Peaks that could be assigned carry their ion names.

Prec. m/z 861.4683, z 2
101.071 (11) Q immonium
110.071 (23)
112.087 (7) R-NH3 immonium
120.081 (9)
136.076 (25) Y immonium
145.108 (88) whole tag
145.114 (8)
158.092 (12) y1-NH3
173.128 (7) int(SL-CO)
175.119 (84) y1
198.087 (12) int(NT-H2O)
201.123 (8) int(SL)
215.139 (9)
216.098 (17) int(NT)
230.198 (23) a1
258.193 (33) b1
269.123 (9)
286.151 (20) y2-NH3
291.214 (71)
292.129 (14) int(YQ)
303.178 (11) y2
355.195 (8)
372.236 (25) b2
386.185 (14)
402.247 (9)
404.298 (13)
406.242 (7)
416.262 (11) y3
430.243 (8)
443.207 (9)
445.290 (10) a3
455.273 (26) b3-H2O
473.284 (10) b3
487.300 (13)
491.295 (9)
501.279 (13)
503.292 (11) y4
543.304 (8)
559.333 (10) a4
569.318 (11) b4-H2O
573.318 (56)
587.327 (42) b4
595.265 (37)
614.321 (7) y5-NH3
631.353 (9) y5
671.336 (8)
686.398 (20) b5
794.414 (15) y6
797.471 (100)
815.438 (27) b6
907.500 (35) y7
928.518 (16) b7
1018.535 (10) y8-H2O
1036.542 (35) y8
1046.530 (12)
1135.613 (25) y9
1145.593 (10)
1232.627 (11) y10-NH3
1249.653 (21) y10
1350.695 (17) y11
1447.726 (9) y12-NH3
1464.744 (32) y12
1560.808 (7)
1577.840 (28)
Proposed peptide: (itraq4)-LNTNVELYQSLQR, 0.99
Chemical formula: C72[13C]3H124N21[15N]O24; Theoretical neutral mass: 1720.9230 Da; Share of listed intensity explained: 62%; Backbone bonds with an ion: 12 of 12; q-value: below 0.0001; Protein: Mitochondrial intermediate peptidase (Mipep, A6H611); Species: Mus musculus

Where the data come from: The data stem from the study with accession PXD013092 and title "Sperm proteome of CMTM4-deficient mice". The sample was sourced from Mus musculus. Sample conditions: material: sperm; itraq mix: Cmtm4 knockout and wild type. The sample was digested using trypsin. Source instrument: Q Exactive.